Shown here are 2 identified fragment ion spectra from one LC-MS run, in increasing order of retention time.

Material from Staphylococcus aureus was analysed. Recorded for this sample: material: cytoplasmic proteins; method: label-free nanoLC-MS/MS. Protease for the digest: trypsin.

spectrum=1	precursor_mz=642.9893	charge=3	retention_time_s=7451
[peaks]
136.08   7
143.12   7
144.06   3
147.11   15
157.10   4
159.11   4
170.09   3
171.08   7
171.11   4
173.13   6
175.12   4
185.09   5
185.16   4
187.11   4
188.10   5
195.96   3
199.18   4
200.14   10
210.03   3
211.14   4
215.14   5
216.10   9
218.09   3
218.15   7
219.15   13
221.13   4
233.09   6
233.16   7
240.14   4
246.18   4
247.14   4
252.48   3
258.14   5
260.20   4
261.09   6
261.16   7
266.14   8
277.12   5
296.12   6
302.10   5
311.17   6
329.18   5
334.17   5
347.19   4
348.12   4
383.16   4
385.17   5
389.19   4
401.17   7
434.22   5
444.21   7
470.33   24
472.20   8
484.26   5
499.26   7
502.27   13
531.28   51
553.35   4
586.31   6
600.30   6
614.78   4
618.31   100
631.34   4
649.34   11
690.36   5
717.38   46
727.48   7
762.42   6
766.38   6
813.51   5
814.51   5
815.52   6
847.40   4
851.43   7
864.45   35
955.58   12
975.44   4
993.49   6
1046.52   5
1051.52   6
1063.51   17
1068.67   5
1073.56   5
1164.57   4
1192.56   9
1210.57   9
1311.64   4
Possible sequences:
- MEKIFLN(deam)GEFVSPSEAK (confidence 90%)
Precursor mass error: +0.8 ppm | Bonds covered: 14 of 16 | Protein match: D-alanine aminotransferase (dat, P63511)
Labelled peaks:
ion	m/z
y1	147.11
y2	218.15
y3	347.19
y4	434.22
y5	531.28
y5^2	266.14
y6	618.31
y7	717.38
y8	864.45
y9	993.49
b2	261.09
b3	389.19
b4	502.27
b5	649.34
b6	762.42
b9	1063.51
b10	1210.57
y2-H2O	200.14
y3-H2O	329.18
y6-H2O	600.30
b4-H2O	484.26
b10-H2O	1192.56
a2	233.09
int(SP-CO)	157.10
int(VS-CO)	159.11
int(SP)	185.09
int(VS)	187.11
int(FV-CO)	219.15
int(IF-CO)	233.16
int(EK-H2O)	240.14
int(FV)	247.14
int(EK)	258.14
int(IF)	261.16
int(EF)	277.12
int(N(deam)GE)	302.10
int(FVS)	334.17
int(PSEA)	385.17
int(SPSE)	401.17

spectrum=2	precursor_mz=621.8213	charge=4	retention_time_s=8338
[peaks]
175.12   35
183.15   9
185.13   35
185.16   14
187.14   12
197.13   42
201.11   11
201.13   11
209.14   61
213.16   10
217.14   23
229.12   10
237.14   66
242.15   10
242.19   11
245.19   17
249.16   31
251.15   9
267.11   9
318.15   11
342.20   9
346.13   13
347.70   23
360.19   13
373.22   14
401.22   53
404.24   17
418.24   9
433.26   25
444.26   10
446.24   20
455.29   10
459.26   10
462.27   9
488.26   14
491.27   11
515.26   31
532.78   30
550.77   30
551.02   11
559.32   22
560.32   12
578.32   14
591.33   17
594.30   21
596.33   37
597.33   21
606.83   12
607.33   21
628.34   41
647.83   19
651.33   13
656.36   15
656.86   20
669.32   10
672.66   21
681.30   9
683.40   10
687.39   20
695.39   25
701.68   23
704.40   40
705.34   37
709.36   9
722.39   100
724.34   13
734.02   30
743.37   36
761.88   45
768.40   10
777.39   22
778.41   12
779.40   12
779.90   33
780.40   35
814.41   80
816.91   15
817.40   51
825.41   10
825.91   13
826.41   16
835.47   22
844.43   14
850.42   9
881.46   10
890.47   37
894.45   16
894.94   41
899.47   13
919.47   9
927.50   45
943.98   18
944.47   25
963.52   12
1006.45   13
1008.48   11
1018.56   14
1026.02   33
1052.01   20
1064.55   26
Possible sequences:
- HVPVYVTEDMVGHKLGEFAPTR at M+2 (confidence 99%)
Bonds covered: 15 of 21 | Protein match: Small ribosomal subunit protein uS19 (rpsS, P66493)
Labelled peaks:
ion	m/z
y1	175.12
y3	373.22
y4	444.26
y5	591.33
y7	777.39
y8	890.47
y9	1018.56
y10^2	578.32
y11^2	606.83
y12^2	656.36
y14^2	779.40
y16^2	894.45
y17^2	943.98
b2	237.14
b4	433.26
b6	695.39
b7-H2O	778.41
b15-H2O^2	844.43
a2	209.14
y12^2 isotope	656.86
y14^2 isotope	779.90
y14^2 2nd isotope	780.40
y16^2 isotope	894.94